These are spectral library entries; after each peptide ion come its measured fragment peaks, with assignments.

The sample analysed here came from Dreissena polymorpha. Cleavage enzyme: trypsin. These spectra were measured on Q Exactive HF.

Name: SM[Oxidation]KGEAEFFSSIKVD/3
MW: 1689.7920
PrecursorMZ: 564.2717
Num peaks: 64
120.081 100 immonium F
129.102 63
134.045 1 y1
136.076 3
154.050 3
173.129 3
175.119 9
183.149 8
201.088 2
207.113 4
211.145 1
233.165 2
235.075 3 b2
235.107 3
241.130 3
242.186 9
249.124 1
267.149 5
270.145 4
304.130 5
359.203 4
361.208 14 y3
369.699 1
371.176 1
386.204 1 internal-KGEA
416.252 2 internal-SSIK
417.215 1
426.187 3
428.287 5 internal-SIKV
442.240 3
474.292 3 y4
497.235 1
497.309 3
515.245 5
515.319 10
527.331 2
549.234 2 b5
554.789 20
561.321 4 y5
610.325 1
618.835 7
620.272 4 b6
648.356 11 y6
662.312 4
669.363 4
675.378 4
685.314 4 b7-CH4SO
728.400 1
738.386 3
742.328 1
749.314 7 b7
756.404 6
757.398 2
792.420 1
795.421 4 y7
832.386 3 b8-CH4SO
875.473 4
881.410 1
896.382 5 b8
903.471 4
952.474 3
988.560 4
1016.552 1
1091.547 3
Confidence: 99%

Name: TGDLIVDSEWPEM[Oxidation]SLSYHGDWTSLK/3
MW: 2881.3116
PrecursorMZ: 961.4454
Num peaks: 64
199.180 3 internal-LI-CO
201.123 3 internal-SL
227.101 6 internal-PE
227.175 6 internal-LI
260.196 3 y2
274.103 100 b3
286.140 7 internal-GDL
314.096 9 internal-DSE-H2O
332.108 8 internal-DSE
342.164 11
347.228 7 y3
359.192 26 a4
369.176 8 b4-H2O
374.136 11 internal-PEM[Oxidation]
387.187 49 b4
413.169 7
431.178 6 internal-VDSE
448.275 7 y4
454.267 6
455.252 8
472.283 10
482.258 6 b5-H2O
486.253 6
500.272 12 b5
634.361 13 y5
655.001 3
768.400 6
769.063 5
806.402 19 y7
820.932 12
849.470 30
851.907 13 y15-CH4SO++
883.907 25 y15++
935.962 6
936.442 5
942.436 3
943.457 23 y8
945.451 6
968.435 3 y16-NH3++
976.944 9 y16++
982.474 7
1059.494 25
1059.809 51
1060.792 17
1088.533 6 y9-H2O
1106.526 12 y9
1133.463 6
1138.051 7
1138.313 8
1142.510 3 y19++
1160.527 3
1192.034 5 y20++
1193.560 18 y10
1224.073 7
1224.548 6
1255.544 3
1306.631 10 y11
1393.691 10 y12
1394.661 8
1395.694 3
1476.724 7
1702.814 19 y15-CH4SO
1766.831 22 y15
1767.813 20
Confidence: 99%

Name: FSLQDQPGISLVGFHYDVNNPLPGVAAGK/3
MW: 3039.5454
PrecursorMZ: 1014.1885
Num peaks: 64
213.330 10
217.097 9 b2-H2O
226.154 4
227.064 5
235.108 16 b2
240.170 4
242.150 21 internal-LQ
244.093 17 internal-QD
254.151 10 internal-PGV
268.165 7 internal-PGI
275.172 15 y3
325.186 11 internal-NPL
329.182 7 y4-NH3
330.181 16 b3-H2O
346.208 24 y4
354.142 3
355.125 9
357.175 11 internal-LQD
365.218 7 internal-PLPG
368.229 3
372.154 7 internal-QDQ
396.223 12 internal-QPGI
444.210 4 internal-SLQD
453.244 3 internal-PGVAAG
476.250 3 b4
502.298 7 y6
573.267 3 b5-H2O
581.341 6
591.277 8 b5
599.351 100 y7
608.303 3
701.326 7 b6-H2O
719.325 4
757.375 8
809.488 22 y9
908.494 4
923.529 3 y10
947.406 3
1019.509 3
1028.036 8 y20++
1037.575 4 y11
1136.636 3 y12
1153.095 3 y23-NH3++
1157.528 4
1161.633 14
1162.119 19
1186.581 6
1217.626 3
1246.590 6
1251.659 7 y13
1313.634 7
1397.690 4
1400.708 3
1414.726 8 y14
1415.727 9 y14 13C
1416.705 4
1513.736 14
1551.787 6 y15
1552.792 8 y15 13C
1723.886 17
1724.864 16
1755.881 11 y17
1834.896 3
1966.995 3
Confidence: 99%

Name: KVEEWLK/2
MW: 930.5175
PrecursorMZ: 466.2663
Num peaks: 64
70.029 3
70.066 8
72.081 19 immonium V
74.061 2
84.045 5 immonium E-H2O
84.081 100 immonium K-NH3
85.065 2
86.097 41 immonium L/I
87.056 6
88.040 2
101.071 4
101.108 4 a1
110.072 15
112.087 1
115.050 6
115.087 5
120.081 15
129.102 63 y1-H2O
130.065 5
130.086 21 y1-NH3
136.076 7
145.060 2
147.113 26 y1
158.093 2
159.091 13 immonium W
173.056 2
175.119 11
183.149 13
185.165 2
187.087 2
187.144 2
200.139 2
210.161 2 b2-H2O
211.145 3 b2-NH3
228.136 1
229.118 4
230.078 1
259.094 2
260.197 9 y2
272.174 2
274.117 2
274.188 2
276.133 2
316.128 2
358.160 5 internal-VEE
371.239 22
388.160 2
427.160 2 internal-EEW-H2O
445.174 8 internal-EEW
446.277 6 y3
457.753 6 prec-NH3++
481.289 2
482.274 2
499.297 6
516.241 2
519.290 2
544.236 2
575.314 5 y4
646.362 4
672.338 3 b5
686.347 2 y5-H2O
703.385 4
704.366 10 y5
803.434 12 y6
Confidence: 99%

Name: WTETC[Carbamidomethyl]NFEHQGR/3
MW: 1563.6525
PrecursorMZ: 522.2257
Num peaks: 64
110.072 64 immonium H
119.081 9
120.081 18 immonium F
129.066 4
129.102 27
130.065 21
130.086 12
132.081 17
133.043 10 immonium C(cam)
136.076 100
147.113 21
159.077 6
159.091 45 immonium W
167.092 3
169.097 4
170.060 22
173.128 9
175.119 33 y1
187.108 9
197.104 4
201.122 3
203.102 4
207.113 47
208.072 7
214.268 9
218.149 8
225.098 28
231.098 4
232.141 16 y2
235.107 17
235.144 7
237.133 3
262.086 4
267.107 3
300.061 9
301.059 10
315.203 40
360.198 18 y3
417.256 10
418.996 3
448.195 3
453.244 3
497.260 25 y4
501.274 9
506.229 10
524.224 4 y8++
530.341 15
574.747 7 y9++
579.287 9
587.311 11
597.293 8
622.335 7
626.299 17 y5
693.403 15
773.372 14 y6
780.384 8
782.369 8
818.376 3
822.444 17
887.413 15 y7
889.448 7
905.481 8
917.447 12
1047.445 7 y8
Confidence: 99%

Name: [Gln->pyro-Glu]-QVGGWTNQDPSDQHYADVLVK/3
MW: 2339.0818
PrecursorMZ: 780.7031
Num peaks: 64
171.077 10
171.113 23
173.128 7
175.120 21
183.113 10 a2
185.092 9 internal-PS
187.070 8 internal-AD
187.087 32
201.124 17
211.108 7 b2
212.980 34
213.086 7 internal-DP
213.161 8 internal-VL
216.098 18 internal-TN
223.109 8
226.083 10
229.118 7
240.134 9 a3
243.109 10 internal-NQ
246.182 44 y2
251.102 7 b3-NH3
268.129 28 b3
282.180 7
288.134 6 internal-WT
297.156 16 a4
300.118 7 internal-DPS
300.156 23
301.129 25 internal-HY
325.150 42 b4
358.136 10 internal-NQD
359.266 19 y3
428.178 8 internal-QDPS
457.684 9
458.335 30 y4
459.184 7 internal-TNQD
465.221 9
483.235 50 a5
511.230 67 b5
528.280 7 y9-NH3++
563.764 8
565.241 7 internal-PSDQH
612.272 10 b6
637.827 7 y11++
644.398 24 y6
645.373 9
677.346 8 y12-H2O++
686.350 100 y12++
728.300 7 internal-PSDQHY
743.861 10 y13++
744.361 17 y13++ 13C
799.368 7 y14-NH3++
799.880 8
807.457 33 y7
865.415 10
914.363 25
915.409 19
944.514 24 y8
970.474 8
1013.433 28
1072.580 8 y9
1126.518 21
1128.479 6
1225.585 17
1371.684 33 y12
Confidence: 99%